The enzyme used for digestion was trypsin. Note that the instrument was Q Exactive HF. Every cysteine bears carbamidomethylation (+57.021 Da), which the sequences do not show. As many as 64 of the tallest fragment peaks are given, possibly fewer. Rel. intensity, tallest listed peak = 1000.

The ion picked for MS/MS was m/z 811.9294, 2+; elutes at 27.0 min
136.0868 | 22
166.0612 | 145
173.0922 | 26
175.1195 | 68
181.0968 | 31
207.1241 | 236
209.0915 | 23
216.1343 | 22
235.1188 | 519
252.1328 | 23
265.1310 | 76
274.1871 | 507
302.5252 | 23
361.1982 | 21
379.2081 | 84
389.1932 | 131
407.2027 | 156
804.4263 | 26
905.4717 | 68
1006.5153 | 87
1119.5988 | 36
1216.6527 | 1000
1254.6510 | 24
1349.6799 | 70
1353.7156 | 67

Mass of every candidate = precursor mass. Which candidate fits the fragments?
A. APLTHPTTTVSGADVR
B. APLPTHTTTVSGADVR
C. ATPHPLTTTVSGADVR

Selected: C, ATPHPLTTTVSGADVR. Matched fragment ions of the b and y series: 6 for A, 6 for B and 11 for C.

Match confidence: confident, 99%
Labelled peaks: 173.0922 b2+; 175.1195 y1+; 207.1241 int(PH-CO); 235.1188 int(PH); 252.1328 b3-H2O+; 274.1871 y2+; 379.2081 a4+; 389.1932 b4-H2O+; 407.2027 b4+; 804.4263 y8+; 905.4717 y9+; 1006.5153 y10+; 1119.5988 y11+; 1216.6527 y12+; 1349.6799 b14+; 1353.7156 y13+